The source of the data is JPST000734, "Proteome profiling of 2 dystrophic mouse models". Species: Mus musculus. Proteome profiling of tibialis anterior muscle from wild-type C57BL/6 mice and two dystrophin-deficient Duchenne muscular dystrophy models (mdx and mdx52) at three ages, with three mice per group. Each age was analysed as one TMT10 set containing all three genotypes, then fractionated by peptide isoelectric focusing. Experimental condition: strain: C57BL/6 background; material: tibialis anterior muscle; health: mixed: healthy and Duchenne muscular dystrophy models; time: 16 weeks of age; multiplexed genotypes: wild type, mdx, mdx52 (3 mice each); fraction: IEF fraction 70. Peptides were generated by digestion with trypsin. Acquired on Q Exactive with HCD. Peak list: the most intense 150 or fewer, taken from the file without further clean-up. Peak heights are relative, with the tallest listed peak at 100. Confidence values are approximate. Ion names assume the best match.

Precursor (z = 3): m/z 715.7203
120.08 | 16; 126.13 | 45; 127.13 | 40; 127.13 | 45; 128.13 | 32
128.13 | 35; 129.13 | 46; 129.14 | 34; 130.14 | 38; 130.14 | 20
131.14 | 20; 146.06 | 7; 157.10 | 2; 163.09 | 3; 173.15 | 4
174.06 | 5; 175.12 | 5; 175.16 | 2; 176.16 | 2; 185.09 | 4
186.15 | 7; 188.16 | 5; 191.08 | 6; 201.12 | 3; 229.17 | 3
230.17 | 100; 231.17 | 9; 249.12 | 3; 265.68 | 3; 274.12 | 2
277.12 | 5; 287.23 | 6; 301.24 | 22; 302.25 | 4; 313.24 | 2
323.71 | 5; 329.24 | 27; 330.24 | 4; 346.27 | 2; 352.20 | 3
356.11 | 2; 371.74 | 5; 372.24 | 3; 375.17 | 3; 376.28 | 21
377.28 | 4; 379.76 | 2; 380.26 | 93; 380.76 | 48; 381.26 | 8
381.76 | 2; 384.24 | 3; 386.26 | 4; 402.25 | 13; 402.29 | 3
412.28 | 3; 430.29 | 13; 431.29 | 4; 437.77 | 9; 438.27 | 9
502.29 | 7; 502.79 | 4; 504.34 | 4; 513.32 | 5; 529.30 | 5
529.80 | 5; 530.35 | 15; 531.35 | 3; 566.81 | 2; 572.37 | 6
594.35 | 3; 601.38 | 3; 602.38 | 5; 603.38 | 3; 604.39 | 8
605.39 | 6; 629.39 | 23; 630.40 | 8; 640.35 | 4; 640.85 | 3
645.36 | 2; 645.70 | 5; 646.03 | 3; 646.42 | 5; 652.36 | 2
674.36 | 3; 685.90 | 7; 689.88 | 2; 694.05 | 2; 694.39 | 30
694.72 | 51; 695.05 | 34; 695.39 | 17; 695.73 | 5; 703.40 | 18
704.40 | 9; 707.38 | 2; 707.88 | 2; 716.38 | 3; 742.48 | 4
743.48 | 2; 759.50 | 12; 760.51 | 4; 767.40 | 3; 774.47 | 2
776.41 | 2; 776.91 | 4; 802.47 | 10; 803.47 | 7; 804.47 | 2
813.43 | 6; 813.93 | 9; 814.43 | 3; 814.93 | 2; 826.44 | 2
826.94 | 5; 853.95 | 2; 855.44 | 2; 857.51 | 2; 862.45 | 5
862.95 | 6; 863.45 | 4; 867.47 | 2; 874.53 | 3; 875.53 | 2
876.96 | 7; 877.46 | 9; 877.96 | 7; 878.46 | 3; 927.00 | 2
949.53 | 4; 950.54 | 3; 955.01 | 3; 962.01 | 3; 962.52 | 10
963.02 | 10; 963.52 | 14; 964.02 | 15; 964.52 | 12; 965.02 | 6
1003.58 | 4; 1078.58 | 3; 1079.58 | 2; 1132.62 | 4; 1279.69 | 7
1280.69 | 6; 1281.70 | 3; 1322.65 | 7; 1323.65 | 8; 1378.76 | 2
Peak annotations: 120.08 F immonium; 126.13 tag reporter; 127.13 tag reporter; 127.13 tag reporter; 128.13 tag reporter; 128.13 tag reporter; 129.13 tag reporter; 129.14 tag reporter; 130.14 tag reporter; 130.14 tag reporter; 131.14 tag reporter; 230.17 cleaved tag; 231.17 cleaved tag 13C; 301.24 a1+; 302.25 a1+ 13C; 323.71 y4++; 329.24 b1+; 330.24 b1+ 13C; 371.74 y5-NH3++; 372.24 y5-NH3++ 13C; 376.28 y1+; 377.28 y1+ 13C; 380.26 y5++; 380.76 y5++ 13C; 381.26 y5++ 13C2; 381.76 y5++ 13C3; 384.24 internal-IGGR; 402.29 a2+; 412.28 b2-H2O+; 430.29 b2+; 431.29 b2+ 13C; 437.77 y6++; 438.27 y6++ 13C; 502.29 y7++; 502.79 y7++ 13C; 513.32 b3-CH4SO+; 566.81 y8++; 572.37 y3-NH3+; 629.39 y4-NH3+; 630.40 y4-NH3+ 13C; 640.35 y9++; 640.85 y9++ 13C; 646.42 y4+; 689.88 y10++; 694.39 parent-CH4SO+++; 694.72 parent-CH4SO+++ 13C; 695.05 parent-CH4SO+++ 13C2; 695.39 parent-CH4SO+++ 13C3; 703.40 b4-CH4SO+; 704.40 b4-CH4SO+ 13C; 742.48 y5-NH3+; 743.48 y5-NH3+ 13C; 759.50 y5+; 760.51 y5+ 13C; 767.40 b4+; 776.41 y11-NH3++; 776.91 y11-NH3++ 13C; 802.47 b5-CH4SO+; 803.47 b5-CH4SO+ 13C; 804.47 b5-CH4SO+ 13C2; 857.51 y6-NH3+; 874.53 y6+; 875.53 y6+ 13C; 949.53 b6-CH4SO+; 950.54 b6-CH4SO+ 13C; 1003.58 y7+; 1078.58 b7-CH4SO+; 1079.58 b7-CH4SO+ 13C; 1132.62 y8+; 1279.69 y9+; 1280.69 y9+ 13C; 1281.70 y9+ 13C2; 1322.65 b9-CH4SO+; 1323.65 b9-CH4SO+ 13C; 1378.76 y10+
Peptide call: (tmt)-VTM(ox)W(kyn)VFEEDIGGRK(tmt), probable, 90%
Molecular formula: C90[13C]8H155N21[15N]2O28S
Monoisotopic mass: 2144.1342 Da
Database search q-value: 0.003
Protein match: Glycerol-3-phosphate dehydrogenase [NAD(+)], cytoplasmic (Gpd1, P13707)
Protein positions: 36-49
Species: Mus musculus
Neutral mass: 2144.139 Da